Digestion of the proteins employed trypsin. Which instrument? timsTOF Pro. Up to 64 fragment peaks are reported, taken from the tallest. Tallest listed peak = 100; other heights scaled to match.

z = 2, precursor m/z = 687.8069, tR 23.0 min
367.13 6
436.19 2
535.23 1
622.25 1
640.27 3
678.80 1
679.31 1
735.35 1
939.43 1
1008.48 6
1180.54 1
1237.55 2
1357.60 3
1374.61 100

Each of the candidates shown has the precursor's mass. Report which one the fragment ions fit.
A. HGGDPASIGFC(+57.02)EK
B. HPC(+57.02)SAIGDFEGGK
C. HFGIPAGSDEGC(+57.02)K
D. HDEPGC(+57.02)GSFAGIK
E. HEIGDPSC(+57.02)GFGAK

Choose A, HGGDPASIGFC(+57.02)EK.

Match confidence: almost certain
Interpreted peaks:
mz,ion
1374.61,precursor
1008.48,y9
367.13,b4
640.27,y5
1237.55,y12
436.19,y3
735.35,b8
939.43,b10
679.31,precursor-NH3++
678.80,precursor-H2O++
622.25,b7
535.23,b6
1180.54,y11